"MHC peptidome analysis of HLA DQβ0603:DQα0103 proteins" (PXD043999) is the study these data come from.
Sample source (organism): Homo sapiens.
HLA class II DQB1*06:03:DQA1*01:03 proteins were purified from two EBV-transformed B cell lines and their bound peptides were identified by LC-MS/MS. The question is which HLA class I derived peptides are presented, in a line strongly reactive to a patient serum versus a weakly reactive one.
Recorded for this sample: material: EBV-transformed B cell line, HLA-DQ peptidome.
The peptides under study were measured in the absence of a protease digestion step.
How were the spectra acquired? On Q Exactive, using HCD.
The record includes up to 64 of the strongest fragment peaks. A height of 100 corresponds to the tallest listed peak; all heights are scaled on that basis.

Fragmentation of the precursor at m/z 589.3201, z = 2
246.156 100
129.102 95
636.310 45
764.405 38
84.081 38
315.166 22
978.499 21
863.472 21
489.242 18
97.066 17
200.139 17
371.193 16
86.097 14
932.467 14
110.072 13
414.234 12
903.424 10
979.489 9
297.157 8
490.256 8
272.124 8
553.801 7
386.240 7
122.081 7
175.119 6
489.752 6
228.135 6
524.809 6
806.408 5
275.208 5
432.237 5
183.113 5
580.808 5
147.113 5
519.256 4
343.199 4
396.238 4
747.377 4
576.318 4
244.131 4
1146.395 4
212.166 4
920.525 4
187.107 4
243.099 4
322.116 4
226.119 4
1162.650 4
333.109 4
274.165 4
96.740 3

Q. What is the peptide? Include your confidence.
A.
1. AKDVKFGADAR: 99%

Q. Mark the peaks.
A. 246.16 y2; 636.31 y6; 764.41 y7; 84.08 Imm-K-NH3; 315.17 b3; 978.50 y9; 863.47 y8; 489.24 y5; 200.14 b2; 414.23 b4; 297.16 b3-H2O; 553.80 y10(2+); 386.24 a4; 175.12 y1; 489.75 y9(2+); 432.24 y8(2+); 183.11 b2-NH3; 580.81 parent-NH3(2+); 343.20 int(KDV); 747.38 y7-NH3; 244.13 int(KD)

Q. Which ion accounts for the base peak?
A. The ion y2 gives the peak at m/z 246.156; it corresponds to the last 2 residues (AR), charge 1+.

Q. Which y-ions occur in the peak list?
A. y1, y2, y5, y6, y7, y8, y9 and y10.